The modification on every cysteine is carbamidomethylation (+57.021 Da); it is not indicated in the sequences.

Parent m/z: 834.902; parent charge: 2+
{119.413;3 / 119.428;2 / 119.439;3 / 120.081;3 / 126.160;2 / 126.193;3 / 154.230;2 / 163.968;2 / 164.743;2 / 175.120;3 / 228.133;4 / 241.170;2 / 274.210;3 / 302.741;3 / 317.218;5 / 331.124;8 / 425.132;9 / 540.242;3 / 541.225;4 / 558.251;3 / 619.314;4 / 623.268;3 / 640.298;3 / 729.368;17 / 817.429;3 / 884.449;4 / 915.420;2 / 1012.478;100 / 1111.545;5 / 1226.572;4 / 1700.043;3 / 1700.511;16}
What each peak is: y1 +R at 175.120, y9 at 729.368, y11 +AD at 915.420, y12 +P at 1012.478, y13 +V at 1111.545, b2 +LN at 228.133, b5 +TND at 558.251, b13 at 1226.572, b5-H2O at 540.242, b5-NH3 at 541.225, b6-NH3 at 640.298, int TND at 331.124
Possible peptides:
  LNTNDVPADAGASGGGPR: 90%
PTMs: none | Chemical formula: C67H109N23O27 | Intensity explained: 67% | Backbone bonds with an ion: 7 of 17 | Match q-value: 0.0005 | From protein: Dosage compensation regulator mle (mle, P24785) | Protein positions: 74-91 | Order not fixed by the main ion series: L1-N2, T3-D5, A8-D9, A10-S13, G14-P17

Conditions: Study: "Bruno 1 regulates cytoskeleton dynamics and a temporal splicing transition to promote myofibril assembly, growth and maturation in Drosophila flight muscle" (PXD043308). The analysed material came from Drosophila melanogaster. Dissected flight muscle (30 flies per sample) processed with iST kit (trypsin); peptides separated on 25 cm C18 nanoLC column, 100 min gradient; Q Exactive HF, data-dependent top-10 acquisition, label-free. Proteolysis was carried out with trypsin. MS/MS on Q Exactive HF, fragmentation by HCD.